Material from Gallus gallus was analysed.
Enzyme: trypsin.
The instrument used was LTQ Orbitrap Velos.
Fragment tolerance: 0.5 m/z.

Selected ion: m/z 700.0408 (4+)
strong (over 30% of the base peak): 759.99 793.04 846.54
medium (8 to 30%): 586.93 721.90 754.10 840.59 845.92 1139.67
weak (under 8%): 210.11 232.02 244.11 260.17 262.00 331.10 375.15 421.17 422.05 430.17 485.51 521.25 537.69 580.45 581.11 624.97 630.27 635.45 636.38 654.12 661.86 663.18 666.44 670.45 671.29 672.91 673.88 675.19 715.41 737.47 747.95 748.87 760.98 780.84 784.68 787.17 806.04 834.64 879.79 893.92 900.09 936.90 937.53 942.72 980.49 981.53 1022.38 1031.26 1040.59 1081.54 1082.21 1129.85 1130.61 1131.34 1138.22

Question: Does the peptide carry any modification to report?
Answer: Yes (carbamidomethylation on C2, carbamidomethylation on C3, carbamidomethylation on C13 and carbamidomethylation on C20).

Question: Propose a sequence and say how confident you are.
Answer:
1) TC[+57.0215]C[+57.0215]VDTTSDFHTC[+57.0215]QDKGGHC[+57.0215]VSPK: high

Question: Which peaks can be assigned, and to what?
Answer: 262.00 b2 | 331.10 y3 | 422.05 b3 | 430.17 y4 | 586.93 y15^3+ | 754.10 y20-H2O^3+ or y20-NH3^3+ | 759.99 y20^3+ | 793.04 y21^3+ or b13^2+ | 806.04 y14^2+ | 980.49 y17^2+ | 1031.26 y18^2+ | 1081.54 y19^2+

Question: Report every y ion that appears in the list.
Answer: y3, y4, y14, y15, y17, y18, y19 and y20.